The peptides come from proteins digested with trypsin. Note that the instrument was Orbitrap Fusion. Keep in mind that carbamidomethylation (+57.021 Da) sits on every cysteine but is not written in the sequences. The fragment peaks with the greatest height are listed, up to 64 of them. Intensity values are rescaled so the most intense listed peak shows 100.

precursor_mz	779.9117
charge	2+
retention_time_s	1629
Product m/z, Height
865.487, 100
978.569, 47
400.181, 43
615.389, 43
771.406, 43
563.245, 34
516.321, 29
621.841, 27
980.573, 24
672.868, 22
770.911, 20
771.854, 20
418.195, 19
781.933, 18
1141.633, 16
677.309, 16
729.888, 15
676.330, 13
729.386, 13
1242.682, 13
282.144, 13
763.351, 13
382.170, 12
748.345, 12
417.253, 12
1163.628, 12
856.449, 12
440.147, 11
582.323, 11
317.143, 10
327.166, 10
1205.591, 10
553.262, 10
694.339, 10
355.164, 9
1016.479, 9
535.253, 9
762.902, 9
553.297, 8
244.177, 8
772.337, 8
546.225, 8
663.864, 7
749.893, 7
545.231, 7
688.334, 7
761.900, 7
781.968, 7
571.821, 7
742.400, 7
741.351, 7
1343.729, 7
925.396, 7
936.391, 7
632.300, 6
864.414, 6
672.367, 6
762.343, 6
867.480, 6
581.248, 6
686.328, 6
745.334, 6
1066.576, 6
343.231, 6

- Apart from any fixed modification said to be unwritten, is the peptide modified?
  Negative.

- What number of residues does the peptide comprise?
  Length: 13 residues.

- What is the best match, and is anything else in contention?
  * TNTTYLSYVVNKR [99%]

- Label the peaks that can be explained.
  y3 +NKR (417.25), y4 +V (516.32), y5 +V (615.39), y7 +SY (865.49), y8 +L (978.57), y9 +Y (1141.63), y10 +T (1242.68), y10²⁺ (621.84), y11 +T (1343.73), y11²⁺ (672.37), y12²⁺ +N (729.39), b3 +TNT (317.14), b4 +T (418.20), b5 +Y (581.25), b6 +L (694.34), y11-NH3²⁺ (663.86), b4-H2O (400.18), b5-H2O (563.25), b6-H2O (676.33), b6-NH3 (677.31), b7-H2O (763.35), a5 (553.26), parent-H2O²⁺ (770.91), parent-NH3²⁺ (771.41), y12²⁺+i (729.89)

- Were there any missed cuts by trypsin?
  Count: 1. Location: after K12.

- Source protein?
  Tetratricopeptide repeat-containing protein (SAMN02927916_0646, A0ABY0L8H5, Flavobacterium anhuiense), residues 513 to 525 (shared; other genes: 2).

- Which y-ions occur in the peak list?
  y3, y4, y5, y7, y8, y9, y10, y11 and y12.